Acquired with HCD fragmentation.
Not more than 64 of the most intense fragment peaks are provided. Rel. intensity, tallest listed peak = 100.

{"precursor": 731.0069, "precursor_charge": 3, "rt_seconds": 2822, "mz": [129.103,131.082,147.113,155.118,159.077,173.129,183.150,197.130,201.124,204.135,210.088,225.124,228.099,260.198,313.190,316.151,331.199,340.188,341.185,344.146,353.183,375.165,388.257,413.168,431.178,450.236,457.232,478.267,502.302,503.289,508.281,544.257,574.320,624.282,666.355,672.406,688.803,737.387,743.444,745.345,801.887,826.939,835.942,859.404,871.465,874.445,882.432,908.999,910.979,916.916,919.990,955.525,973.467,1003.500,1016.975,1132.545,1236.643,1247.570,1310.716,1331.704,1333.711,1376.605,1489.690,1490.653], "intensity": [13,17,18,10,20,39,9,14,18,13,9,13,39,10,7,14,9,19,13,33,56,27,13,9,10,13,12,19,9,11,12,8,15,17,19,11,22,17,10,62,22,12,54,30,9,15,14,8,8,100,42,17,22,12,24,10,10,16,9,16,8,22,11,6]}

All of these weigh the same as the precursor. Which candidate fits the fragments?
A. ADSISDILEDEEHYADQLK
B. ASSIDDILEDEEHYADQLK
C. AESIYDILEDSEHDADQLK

Candidate B, ASSIDDILEDEEHYADQLK.

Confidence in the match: 99%
Annotated peaks: 147.11: y1 +K; 260.20: y2 +L; 388.26: y3 +Q; 503.29: y4 +D; 574.32: y5 +A; 737.39: y6 +Y; 874.45: y7 +H; 1003.50: y8 +E; 1132.55: y9 +E; 1247.57: y10 +D; 624.28: y10++; 1376.61: y11 +E; 688.80: y11++; 1489.69: y12 +L; 745.35: y12++; 801.89: y13++ +I; 859.40: y14++ +D; 916.92: y15++ +D; 973.47: y16++ +I; 1016.98: y17++ +S; 159.08: b2 +AS; 129.10: y1-H2O; 228.10: b3-H2O; 341.19: b4-H2O; 131.08: a2; 173.13: int. SI-CO; 201.12: int. SI; 316.15: int. SID; 344.15: int. IDD; 431.18: int. SIDD; 457.23: int. IDDI